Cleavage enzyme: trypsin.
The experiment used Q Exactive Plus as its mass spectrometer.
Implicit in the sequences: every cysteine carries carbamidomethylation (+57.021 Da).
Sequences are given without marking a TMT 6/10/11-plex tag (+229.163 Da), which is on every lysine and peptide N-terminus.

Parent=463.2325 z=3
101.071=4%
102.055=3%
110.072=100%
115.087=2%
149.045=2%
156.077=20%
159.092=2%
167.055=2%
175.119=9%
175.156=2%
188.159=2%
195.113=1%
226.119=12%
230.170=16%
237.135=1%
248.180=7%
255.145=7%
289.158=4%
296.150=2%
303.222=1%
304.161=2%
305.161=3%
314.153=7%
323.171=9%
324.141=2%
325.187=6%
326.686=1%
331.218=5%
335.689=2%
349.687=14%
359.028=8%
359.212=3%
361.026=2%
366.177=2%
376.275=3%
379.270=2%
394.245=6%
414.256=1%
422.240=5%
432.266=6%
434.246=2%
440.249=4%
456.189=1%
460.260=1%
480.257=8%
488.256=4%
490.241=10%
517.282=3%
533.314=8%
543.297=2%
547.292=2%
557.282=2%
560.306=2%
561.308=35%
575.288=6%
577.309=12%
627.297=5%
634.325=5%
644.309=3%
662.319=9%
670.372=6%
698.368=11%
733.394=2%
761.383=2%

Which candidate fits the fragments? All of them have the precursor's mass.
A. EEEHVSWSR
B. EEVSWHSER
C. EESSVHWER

C; EESSVHWER. Number of matched b and y ions: 4 for A, 4 for B and 10 for C.

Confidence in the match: high, 99%
Matched peaks:
102.055 immonium E
110.072 immonium H
159.092 immonium W
175.119 y1
230.170 whole tag
304.161 y2
314.153 y4++
331.218 a1
359.212 b1
460.260 a2
488.256 b2
490.241 y3
547.292 a3
557.282 b3-H2O
575.288 b3
627.297 y4
634.325 a4
644.309 b4-H2O
662.319 b4
733.394 a5
761.383 b5